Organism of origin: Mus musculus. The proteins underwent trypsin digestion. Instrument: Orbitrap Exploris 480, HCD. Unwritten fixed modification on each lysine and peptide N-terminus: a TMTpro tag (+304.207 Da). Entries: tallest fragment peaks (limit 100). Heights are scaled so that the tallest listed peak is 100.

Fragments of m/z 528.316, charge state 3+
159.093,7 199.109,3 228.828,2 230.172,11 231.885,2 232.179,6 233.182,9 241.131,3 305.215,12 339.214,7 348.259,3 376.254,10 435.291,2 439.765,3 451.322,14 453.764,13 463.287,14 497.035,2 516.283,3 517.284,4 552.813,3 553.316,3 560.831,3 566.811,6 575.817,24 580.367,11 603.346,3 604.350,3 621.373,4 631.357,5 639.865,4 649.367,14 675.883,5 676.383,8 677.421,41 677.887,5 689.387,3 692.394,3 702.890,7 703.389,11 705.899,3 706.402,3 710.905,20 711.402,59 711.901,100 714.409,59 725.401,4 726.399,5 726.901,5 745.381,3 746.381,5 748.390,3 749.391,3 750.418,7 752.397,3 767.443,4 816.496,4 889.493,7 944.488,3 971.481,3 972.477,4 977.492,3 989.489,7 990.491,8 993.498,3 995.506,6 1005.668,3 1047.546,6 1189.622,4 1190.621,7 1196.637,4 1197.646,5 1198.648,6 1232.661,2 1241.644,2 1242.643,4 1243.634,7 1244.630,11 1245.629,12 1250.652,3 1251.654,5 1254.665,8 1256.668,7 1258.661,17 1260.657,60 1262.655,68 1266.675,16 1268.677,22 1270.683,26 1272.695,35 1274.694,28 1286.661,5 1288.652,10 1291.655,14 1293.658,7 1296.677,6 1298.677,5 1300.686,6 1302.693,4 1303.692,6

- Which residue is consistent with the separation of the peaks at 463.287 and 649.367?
  They sit 186.080 apart, and that matches tryptophan (W) (residue mass 186.079).

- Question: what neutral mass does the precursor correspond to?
  Computed: 1581.926 Da. Method: (m/z − 1.00728) × 3.

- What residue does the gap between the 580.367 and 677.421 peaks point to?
  The spacing comes out at 97.054. That corresponds to proline (P), residue mass 97.053.

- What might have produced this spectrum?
  ASWTRPEK (99%)

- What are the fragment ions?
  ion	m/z
imm(W)	159.093
whole tag	305.215
y3 2+	339.214
a1	348.259
b1	376.254
a2	435.291
y1	451.322
b5 2+	453.764
b2	463.287
y6 2+	560.831
b7 2+	566.811
y2	580.367
y7 2+	604.350
a3	621.373
b3-H2O	631.357
b3	649.367
y3	677.421
b4	750.418
y4-NH3	816.496
b5-NH3	889.493

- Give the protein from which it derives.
  Ncam gene exon (pi) for neural cell adhesion molecule (NCAM) (Q6LBT3), residues 1 to 8; it is shared, with other genes numbering 1.

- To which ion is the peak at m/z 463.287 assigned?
  Identity of m/z 463.287: b2 - the first 2 residues (AS), charge 1+.

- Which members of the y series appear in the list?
  y1, y2, y3, y6 and y7.